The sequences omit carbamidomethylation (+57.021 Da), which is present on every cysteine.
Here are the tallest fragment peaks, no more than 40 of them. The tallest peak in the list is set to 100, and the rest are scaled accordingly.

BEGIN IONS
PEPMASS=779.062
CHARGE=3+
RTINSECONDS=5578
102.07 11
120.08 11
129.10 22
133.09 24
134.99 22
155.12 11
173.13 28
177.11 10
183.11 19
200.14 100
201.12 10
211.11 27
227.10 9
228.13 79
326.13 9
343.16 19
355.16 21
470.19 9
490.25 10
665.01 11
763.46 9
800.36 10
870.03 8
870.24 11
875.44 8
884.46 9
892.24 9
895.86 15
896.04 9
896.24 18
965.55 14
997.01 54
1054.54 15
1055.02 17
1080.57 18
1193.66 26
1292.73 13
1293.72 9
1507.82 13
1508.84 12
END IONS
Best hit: NLDPEQMSQVLDAMFEKLVK (confidence 90%)
Mods: none
Calculated monoisotopic mass: 2334.1600 Da
Explained intensity: 64%
Precursor neutral mass: 2334.164 Da
Order not fixed by the main ion series: N1-L2, P4-M7, S8-Q9, A13-M14, F15-K20
Annotation: 120.08 is imm. F; 129.10 is y1-H2O; 200.14 is a2; 211.11 is b2-NH3; 227.10 is internal PE; 228.13 is b2; 326.13 is b3-NH3; 343.16 is b3; 355.16 is internal PEQ; 470.19 is internal DPEQ; 665.01 is y17 3+; 763.46 is y6; 875.44 is y15-NH3 2+; 965.55 is y8; 997.01 is y17 2+; 1054.54 is y18 2+; 1080.57 is y9; 1193.66 is y10; 1292.73 is y11; 1507.82 is y13

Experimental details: Species sampled: Homo sapiens. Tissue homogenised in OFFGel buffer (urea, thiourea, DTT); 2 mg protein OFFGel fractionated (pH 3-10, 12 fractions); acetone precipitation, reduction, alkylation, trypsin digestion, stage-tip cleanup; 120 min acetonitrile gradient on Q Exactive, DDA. Conditions of this sample: run type: fraction series; material: ureter tissue; clinical group: healthy; extract: whole tissue protein extract, OFFGel isoelectric focusing prefractionation, tryptic digest; method: Q Exactive, 120 min reversed-phase gradient, DDA; fraction: OFFGel fraction 2. Peptides were generated by digestion with trypsin. The fragments were produced by HCD.